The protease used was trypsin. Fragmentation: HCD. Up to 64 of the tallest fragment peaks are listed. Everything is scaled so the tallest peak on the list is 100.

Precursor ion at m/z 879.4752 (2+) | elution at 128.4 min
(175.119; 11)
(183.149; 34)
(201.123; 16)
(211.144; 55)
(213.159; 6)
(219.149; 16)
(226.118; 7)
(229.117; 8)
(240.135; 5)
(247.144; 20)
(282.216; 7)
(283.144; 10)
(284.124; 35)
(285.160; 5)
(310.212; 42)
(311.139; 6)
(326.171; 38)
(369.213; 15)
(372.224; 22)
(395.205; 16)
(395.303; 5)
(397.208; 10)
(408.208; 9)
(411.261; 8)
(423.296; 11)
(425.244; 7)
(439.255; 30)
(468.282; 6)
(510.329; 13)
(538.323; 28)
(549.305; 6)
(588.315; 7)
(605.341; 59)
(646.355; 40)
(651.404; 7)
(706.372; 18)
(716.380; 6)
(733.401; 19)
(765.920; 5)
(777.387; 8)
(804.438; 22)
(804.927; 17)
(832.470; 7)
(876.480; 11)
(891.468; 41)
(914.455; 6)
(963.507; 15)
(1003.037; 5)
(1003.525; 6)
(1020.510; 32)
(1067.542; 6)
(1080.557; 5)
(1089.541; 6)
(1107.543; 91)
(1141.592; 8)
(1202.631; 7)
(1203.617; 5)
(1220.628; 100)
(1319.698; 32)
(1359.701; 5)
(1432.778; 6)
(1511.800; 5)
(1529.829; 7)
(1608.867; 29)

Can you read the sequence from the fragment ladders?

For the precursor at m/z 879.4752 in charge state 2+, the neutral mass is 1756.936 Da.

y series, C-terminal residue first, counted from water plus a proton (19.018):
y1 175.119: +156.101 = R
y3 395.205: +220.086 = a gap (could be G + Y, in either order)
y5 605.341: +210.136 = a gap (could be L/I + P, in either order)
y6 733.401: +128.060 = Q
y7 804.438: +71.037 = A
y8 891.468: +87.030 = S
y9 1020.510: +129.042 = E
y10 1107.543: +87.033 = S
y11 1220.628: +113.085 = L/I
y12 1319.698: +99.070 = V
y13 1432.778: +113.080 = L/I
y14 1529.829: +97.051 = P
From the last y ion to the whole peptide (MH+): 228.11 = a gap (could be D + L/I, or E + V, in either order)

b series from the N-terminal end, starting value H+ (1.007):
b2 229.117: +228.110 = a gap (could be D + L/I, or E + V, or M + P, in either order)
b3 326.171: +97.054 = P
b4 439.255: +113.084 = L/I
b5 538.323: +99.068 = V
b6 651.404: +113.081 = L/I

Partial sequence: [228.110]PLVLSESAQ[210.136][220.086]R. Each L may be isoleucine.

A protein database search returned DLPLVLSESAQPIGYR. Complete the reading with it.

228.110 Da is DL, whose residues add up to 228.111.
210.136 Da is PI, whose residues add up to 210.137.
220.086 Da is GY, whose residues add up to 220.085.
Total: 1756.936 Da calculated, 1756.936 Da from the precursor.

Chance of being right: 0.99
Peaks accounted for: {"y1+": 175.119, "internal LP-CO": 183.149, "a2+": 201.123, "internal LP": 211.144, "internal LV": 213.159, "internal QP": 226.118, "b2+": 229.117, "internal PLV": 310.212, "b3+": 326.171, "y3+": 395.205, "a4+": 411.261, "internal LPLV": 423.296, "b4+": 439.255, "a5+": 510.329, "b5+": 538.323, "y5-NH3+": 588.315, "y5+": 605.341, "b6+": 651.404, "y6-NH3+": 716.380, "y6+": 733.401, "y7+": 804.438, "y8+": 891.468, "y9+": 1020.510, "y10-H2O+": 1089.541, "y10+": 1107.543, "y11+": 1220.628, "y12+": 1319.698, "y13+": 1432.778, "y14+": 1529.829}
Probable co-eluting peptide: VFLSGMPADIPGTLVVQHMPPGFTK/3 at m/z 880.46, with b2+ 247.144, y5+ 549.305, y6+ 646.355, y8+ 914.455, y14+ 1511.800, y15+ 1608.867